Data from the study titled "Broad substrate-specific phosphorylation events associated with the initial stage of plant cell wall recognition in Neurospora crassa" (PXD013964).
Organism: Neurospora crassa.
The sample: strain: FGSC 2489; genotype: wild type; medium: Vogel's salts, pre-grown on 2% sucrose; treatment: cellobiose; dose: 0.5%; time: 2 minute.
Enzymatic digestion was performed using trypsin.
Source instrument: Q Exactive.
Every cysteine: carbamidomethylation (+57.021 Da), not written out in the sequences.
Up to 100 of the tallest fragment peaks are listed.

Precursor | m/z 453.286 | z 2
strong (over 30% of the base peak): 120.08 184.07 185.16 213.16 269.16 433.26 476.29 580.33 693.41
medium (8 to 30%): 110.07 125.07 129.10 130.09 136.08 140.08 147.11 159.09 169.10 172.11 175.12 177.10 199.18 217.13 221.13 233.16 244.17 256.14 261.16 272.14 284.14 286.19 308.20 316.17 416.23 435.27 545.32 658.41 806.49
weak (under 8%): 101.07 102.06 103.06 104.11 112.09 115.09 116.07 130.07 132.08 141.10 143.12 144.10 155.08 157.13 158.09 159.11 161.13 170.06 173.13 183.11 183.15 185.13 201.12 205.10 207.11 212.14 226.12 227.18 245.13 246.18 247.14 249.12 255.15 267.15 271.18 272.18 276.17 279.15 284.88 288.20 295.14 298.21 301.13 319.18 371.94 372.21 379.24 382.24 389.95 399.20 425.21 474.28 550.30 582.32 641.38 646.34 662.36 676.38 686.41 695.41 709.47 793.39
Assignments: 185.16 a(2), 580.33 y(4), 693.41 y(5), 120.08 Imm-F, 269.16 y(2)-NH3, 213.16 b(2), 433.26 y(3), 286.19 y(2), 416.23 y(3)-NH3, 806.49 y(6), 233.16 int(IF-CO), 199.18 int(LI-CO), 261.16 int(IF), 172.11 y(1)-NH3, 217.13 int(FP-CO), 227.18 int(LI), 245.13 int(FP), 267.15 int(FF-CO), 676.38 y(5)-NH3, 295.14 int(FF)
Peptide candidates: {"VLIFFPR[Methyl]": "35%"}